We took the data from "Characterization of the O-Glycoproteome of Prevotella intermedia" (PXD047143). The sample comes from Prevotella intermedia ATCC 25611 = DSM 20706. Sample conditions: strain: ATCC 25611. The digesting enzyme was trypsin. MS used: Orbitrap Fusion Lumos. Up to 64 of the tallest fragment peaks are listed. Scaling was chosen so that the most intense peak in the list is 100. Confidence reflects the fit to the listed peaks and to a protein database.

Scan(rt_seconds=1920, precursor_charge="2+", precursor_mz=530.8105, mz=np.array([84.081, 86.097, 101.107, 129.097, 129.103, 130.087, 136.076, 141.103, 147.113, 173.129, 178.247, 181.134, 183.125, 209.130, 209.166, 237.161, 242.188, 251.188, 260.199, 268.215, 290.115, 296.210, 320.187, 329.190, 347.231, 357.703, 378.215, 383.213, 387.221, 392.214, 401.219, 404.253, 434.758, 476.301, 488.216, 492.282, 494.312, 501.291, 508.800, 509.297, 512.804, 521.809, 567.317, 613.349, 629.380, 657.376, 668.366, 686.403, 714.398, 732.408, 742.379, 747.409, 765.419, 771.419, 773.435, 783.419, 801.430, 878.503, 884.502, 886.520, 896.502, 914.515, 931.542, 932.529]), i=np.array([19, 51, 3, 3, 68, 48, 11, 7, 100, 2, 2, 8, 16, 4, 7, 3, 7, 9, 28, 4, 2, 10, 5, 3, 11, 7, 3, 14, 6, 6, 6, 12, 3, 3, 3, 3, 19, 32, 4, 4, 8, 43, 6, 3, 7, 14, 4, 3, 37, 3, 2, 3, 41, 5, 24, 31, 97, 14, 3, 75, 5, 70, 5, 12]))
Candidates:
- (+26.02)-RIPTYGSLK (45%)
- (+26.02)-RLPTYGSLK (45%)
Fragment annotation, taking the likeliest candidate:
imm K-NH3 84.081
imm L/I 86.097
imm K 101.107
y1-H2O 129.103
y1-NH3 130.087
imm Y 136.076
y1 147.113
b1 183.125
y2-H2O 242.188
y2 260.199
a2 268.215
b2 296.210
b5-H2O++ 320.187
b5++ 329.190
y3 347.231
b6++ 357.703
y7++ 383.213
b7-H2O++ 392.214
b7++ 401.219
y4 404.253
b4-H2O 476.301
b4 494.312
precursor-H2O++ 521.809
y5 567.317
a5 629.380
b5 657.376
y6 668.366
a6 686.403
b6 714.398
y7-H2O 747.409
y7 765.419
a7 773.435
b7-H2O 783.419
b7 801.430
y8 878.503
a8 886.520
b8-H2O 896.502
b8 914.515